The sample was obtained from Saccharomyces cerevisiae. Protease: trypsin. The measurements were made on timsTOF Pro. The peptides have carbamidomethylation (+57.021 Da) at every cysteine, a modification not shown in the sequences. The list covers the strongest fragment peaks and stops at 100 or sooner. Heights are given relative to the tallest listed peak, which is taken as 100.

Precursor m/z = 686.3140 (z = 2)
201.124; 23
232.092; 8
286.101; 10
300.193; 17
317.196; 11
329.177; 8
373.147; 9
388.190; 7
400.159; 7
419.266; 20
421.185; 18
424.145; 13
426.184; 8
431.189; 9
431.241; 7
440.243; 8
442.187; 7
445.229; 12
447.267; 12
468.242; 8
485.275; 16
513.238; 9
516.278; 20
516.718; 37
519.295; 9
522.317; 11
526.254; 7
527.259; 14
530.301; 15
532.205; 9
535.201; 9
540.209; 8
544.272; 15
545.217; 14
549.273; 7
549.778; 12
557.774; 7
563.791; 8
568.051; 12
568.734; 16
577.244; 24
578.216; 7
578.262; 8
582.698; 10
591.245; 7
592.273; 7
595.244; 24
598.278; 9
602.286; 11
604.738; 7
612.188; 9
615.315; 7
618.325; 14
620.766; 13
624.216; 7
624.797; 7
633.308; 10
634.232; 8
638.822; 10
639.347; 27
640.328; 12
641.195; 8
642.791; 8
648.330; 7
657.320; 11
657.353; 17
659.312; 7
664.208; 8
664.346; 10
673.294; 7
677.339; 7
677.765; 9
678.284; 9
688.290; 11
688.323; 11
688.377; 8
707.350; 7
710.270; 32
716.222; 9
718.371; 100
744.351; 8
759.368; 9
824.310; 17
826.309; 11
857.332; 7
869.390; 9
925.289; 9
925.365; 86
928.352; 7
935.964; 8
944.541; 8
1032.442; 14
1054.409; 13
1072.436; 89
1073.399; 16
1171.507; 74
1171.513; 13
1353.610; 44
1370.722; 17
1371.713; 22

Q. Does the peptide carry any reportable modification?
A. Nope.

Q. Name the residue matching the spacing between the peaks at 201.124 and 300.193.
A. The interval measures 99.069 and matches valine (V), residue mass 99.068.

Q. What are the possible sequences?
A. SIVFTNDSSCNK
Estimated confidence: 0.99
Lower-ranked matches: none in contention

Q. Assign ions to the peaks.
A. 1072.436 -> y(9), 925.365 -> y(8), 1171.507 -> y(10), 710.270 -> y(6), 595.244 -> y(5), 577.244 -> y(5)-H2O, 201.124 -> b(2), 419.266 -> a(4), 421.185 -> y(3), 824.310 -> y(7), 300.193 -> b(3), 530.301 -> b(5)-H2O, 1054.409 -> y(9)-H2O, 447.267 -> b(4), 759.368 -> b(7)-H2O, 642.791 -> y(11)++, 578.216 -> y(5)-NH3

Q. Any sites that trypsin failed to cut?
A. No missed cleavages.

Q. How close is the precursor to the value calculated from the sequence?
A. The deviation from the calculated m/z of 686.3141 is -0.1 ppm.

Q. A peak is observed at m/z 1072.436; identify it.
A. The signal at m/z 1072.436 corresponds to y(9), namely the last 9 residues (FTNDSSCNK), charge 1+.

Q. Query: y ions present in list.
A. y3, y5, y6, y7, y8, y9, y10 and y11.